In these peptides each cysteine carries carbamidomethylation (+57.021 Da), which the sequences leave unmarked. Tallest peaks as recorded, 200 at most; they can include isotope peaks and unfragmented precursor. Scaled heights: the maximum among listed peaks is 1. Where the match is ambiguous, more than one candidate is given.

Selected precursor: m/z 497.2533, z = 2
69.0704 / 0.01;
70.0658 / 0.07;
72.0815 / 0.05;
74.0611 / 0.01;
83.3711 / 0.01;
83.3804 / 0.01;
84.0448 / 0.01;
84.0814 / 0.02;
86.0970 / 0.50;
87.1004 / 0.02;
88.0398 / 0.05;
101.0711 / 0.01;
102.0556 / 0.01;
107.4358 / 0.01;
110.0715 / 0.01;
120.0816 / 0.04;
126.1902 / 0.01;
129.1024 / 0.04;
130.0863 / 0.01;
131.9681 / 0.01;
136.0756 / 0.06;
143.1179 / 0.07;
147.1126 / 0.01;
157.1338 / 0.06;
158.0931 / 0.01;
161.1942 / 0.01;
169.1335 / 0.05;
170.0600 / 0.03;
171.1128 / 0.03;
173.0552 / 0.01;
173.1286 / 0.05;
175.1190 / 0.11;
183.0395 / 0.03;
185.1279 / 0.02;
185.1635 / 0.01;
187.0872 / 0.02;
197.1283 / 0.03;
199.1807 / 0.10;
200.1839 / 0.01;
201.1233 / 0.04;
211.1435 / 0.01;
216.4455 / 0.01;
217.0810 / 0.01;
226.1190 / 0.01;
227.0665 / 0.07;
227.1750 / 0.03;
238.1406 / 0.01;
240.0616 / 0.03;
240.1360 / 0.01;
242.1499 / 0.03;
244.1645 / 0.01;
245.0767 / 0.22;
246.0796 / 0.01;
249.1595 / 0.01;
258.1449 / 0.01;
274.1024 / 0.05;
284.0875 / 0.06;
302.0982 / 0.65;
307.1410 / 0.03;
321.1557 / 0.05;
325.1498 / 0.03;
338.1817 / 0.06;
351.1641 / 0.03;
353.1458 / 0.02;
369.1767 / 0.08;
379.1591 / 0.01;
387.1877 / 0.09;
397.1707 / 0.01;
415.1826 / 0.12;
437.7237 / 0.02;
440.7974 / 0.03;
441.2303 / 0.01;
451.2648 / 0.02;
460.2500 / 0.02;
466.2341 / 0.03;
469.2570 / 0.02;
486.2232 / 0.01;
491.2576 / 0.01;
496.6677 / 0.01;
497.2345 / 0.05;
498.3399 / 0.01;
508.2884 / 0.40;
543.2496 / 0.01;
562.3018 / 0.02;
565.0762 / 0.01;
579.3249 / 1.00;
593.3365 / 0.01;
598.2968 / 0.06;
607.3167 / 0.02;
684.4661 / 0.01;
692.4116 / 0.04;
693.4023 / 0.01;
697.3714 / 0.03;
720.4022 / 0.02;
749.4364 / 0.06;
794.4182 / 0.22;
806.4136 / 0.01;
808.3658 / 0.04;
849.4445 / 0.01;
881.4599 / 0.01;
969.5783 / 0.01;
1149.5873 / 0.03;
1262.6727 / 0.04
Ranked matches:
- (fo)-TDGIAGLYR (confidence 85%)
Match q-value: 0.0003
Measured neutral mass: 992.492 Da
Assignments: {"175.1190": "y1", "338.1817": "y2", "451.2648": "y3", "508.2884": "y4", "579.3249": "y5", "692.4116": "y6", "749.4364": "y7", "245.0767": "b2", "302.0982": "b3", "415.1826": "b4", "486.2232": "b5", "158.0931": "y1-NH3", "321.1557": "y2-NH3", "491.2576": "y4-NH3", "562.3018": "y5-NH3", "227.0665": "b2-H2O", "284.0875": "b3-H2O", "397.1707": "b4-H2O", "102.0556": "a1", "217.0810": "a2", "274.1024": "a3", "387.1877": "a4", "143.1179": "internal-GI-CO", "157.1338": "internal-IA-CO", "171.1128": "internal-GI", "173.0552": "internal-DG", "185.1279": "internal-IA", "242.1499": "internal-GIA", "74.0611": "imm T", "86.0970": "imm L/I", "88.0398": "imm D", "136.0756": "imm Y", "87.1004": "imm L/I M+1", "246.0796": "b2 M+1"}

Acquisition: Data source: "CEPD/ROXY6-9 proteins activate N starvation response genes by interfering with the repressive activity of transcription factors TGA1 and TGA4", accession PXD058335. Organism: Arabidopsis thaliana. The sample: strain: Col-0; material: root; treatment: biotin 150 µM, 1 h; extract: streptavidin pull-down of biotinylated proteins. The proteins were cleaved with trypsin. The instrument used was Q Exactive HF. Multiply charged fragments may be listed at their singly charged m/z, since the data were charge-deconvoluted.